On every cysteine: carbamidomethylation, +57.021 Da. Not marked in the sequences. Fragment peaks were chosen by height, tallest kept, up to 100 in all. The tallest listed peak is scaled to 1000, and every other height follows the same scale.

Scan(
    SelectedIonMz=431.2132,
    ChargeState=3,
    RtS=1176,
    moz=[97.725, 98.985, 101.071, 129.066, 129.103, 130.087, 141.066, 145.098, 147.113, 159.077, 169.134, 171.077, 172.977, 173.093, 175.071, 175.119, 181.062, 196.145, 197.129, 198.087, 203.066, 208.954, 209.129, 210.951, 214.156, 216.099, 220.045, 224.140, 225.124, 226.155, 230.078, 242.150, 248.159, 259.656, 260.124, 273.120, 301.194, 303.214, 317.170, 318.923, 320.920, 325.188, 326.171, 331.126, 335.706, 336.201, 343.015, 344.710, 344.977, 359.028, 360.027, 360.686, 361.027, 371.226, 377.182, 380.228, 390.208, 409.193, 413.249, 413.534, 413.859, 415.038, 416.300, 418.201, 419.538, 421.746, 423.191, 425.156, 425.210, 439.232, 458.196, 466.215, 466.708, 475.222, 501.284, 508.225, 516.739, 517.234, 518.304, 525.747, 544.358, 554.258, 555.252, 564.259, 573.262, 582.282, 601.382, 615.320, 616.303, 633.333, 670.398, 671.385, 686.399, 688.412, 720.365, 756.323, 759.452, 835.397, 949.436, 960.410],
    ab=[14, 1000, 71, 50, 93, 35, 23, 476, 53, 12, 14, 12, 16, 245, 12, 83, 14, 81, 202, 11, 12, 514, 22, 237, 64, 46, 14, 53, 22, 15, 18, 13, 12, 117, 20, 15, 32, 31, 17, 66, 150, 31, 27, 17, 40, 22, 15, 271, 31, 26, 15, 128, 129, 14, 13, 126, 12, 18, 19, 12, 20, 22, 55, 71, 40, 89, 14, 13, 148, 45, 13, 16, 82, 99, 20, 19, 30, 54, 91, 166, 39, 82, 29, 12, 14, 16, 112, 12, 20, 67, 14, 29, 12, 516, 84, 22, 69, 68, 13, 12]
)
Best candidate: QLTNDSDNRTK
Probability: 99%
Calculated monoisotopic mass: 1290.6164 Da
Share of listed intensity explained: 27%
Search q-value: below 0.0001
Organism: Staphylococcus aureus
Precursor neutral mass: 1290.618 Da
Fragment assignments: {"101.071": "a1", "129.103": "y1-18", "130.087": "y1-17", "147.113": "y1", "214.156": "a2", "224.140": "b2-18", "225.124": "b2-17", "242.150": "b2", "248.159": "y2", "259.656": "y4^2", "317.170": "y5^2", "325.188": "b3-18", "326.171": "b3-17", "331.126": "internal-TND", "360.686": "y6^2", "409.193": "y7-18^2", "418.201": "y7^2", "425.210": "parent-18^3", "439.232": "b4-18", "466.215": "y8-18^2", "466.708": "y8-17^2", "475.222": "y8^2", "501.284": "y4-17", "516.739": "y9-18^2", "517.234": "y9-17^2", "518.304": "y4", "525.747": "y9^2", "554.258": "b5-18", "564.259": "b10-18^2", "573.262": "b10^2", "582.282": "y10^2", "615.320": "y5-18", "616.303": "y5-17", "633.333": "y5", "720.365": "y6", "756.323": "b7-18", "835.397": "y7", "949.436": "y8"}
Probably mixed in: TASGQLKR [z=2] - b2 173.093, y1 175.119, b3 260.124, y2 303.214, y3 416.300, y4 544.358, y5 601.382, y6 688.412, y7 759.452

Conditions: Taxonomy: Staphylococcus aureus. The sample: material: cytoplasmic proteins; method: label-free nanoLC-MS/MS. Cleavage enzyme: trypsin.